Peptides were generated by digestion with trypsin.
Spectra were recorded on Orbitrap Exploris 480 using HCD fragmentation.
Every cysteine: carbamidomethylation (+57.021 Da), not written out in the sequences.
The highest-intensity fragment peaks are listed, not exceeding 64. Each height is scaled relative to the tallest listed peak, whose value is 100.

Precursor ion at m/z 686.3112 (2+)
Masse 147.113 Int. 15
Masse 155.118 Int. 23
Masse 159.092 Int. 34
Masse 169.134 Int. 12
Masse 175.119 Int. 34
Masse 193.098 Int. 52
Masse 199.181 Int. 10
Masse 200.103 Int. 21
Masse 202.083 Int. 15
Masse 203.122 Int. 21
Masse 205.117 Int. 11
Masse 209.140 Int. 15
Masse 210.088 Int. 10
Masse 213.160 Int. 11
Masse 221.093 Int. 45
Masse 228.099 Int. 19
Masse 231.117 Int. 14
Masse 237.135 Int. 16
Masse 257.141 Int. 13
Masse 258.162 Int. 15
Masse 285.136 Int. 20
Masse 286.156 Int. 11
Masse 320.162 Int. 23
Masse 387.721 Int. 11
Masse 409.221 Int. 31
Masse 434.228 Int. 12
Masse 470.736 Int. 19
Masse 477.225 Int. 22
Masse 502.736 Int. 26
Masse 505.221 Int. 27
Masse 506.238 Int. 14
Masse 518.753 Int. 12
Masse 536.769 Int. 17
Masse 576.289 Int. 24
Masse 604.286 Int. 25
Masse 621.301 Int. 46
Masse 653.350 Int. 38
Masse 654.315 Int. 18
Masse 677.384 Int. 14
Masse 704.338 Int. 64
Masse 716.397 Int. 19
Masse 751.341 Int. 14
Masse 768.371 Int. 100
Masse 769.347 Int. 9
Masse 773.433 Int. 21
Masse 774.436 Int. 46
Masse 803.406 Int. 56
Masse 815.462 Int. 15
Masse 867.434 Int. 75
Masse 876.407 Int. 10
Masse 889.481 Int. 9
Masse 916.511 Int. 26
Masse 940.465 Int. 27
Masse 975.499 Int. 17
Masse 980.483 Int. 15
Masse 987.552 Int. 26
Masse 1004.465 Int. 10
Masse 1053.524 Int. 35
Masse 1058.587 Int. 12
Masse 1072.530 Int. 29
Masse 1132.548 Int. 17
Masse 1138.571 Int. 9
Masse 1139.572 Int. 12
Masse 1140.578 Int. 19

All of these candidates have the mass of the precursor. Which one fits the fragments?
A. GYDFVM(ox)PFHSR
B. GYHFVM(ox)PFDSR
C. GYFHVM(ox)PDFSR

GYFHVM(ox)PDFSR, candidate C. Matched b and y ions stand at 3 for A, 5 for B and 8 for C.

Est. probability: 99%
Explained peaks: 175.119 -> y1, 409.221 -> y3, 621.301 -> y5, 1004.465 -> y8, 502.736 -> y8(2+), 221.093 -> b2, 505.221 -> b4, 604.286 -> b5, 506.238 -> y4-H2O, 704.338 -> y6-CH4SO, 803.406 -> y7-CH4SO, 940.465 -> y8-CH4SO, 470.736 -> y8-CH4SO(2+), 193.098 -> a2, 477.225 -> a4, 654.315 -> precursor-CH4SO(2+)